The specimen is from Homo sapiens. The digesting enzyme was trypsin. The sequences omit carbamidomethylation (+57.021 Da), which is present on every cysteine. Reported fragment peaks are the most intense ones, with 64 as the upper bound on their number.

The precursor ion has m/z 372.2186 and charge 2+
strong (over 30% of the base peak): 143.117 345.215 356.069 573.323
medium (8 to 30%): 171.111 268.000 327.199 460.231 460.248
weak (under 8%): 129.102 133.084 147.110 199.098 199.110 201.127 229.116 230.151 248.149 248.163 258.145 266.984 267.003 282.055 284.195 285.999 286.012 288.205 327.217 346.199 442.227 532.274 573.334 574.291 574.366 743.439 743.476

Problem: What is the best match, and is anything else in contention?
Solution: GIIDPTK
ID confidence: near certain

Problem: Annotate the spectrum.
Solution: y5+ (573.32); y3+ (345.22); a2+ (143.12); y3-H2O+ (327.20); y4+ (460.25); b2+ (171.11); y2+ (248.16); y1+ (147.11); y1-H2O+ (129.10); y4-H2O+ (442.23); int ID (229.12); b3+ (284.20); y2-H2O+ (230.15)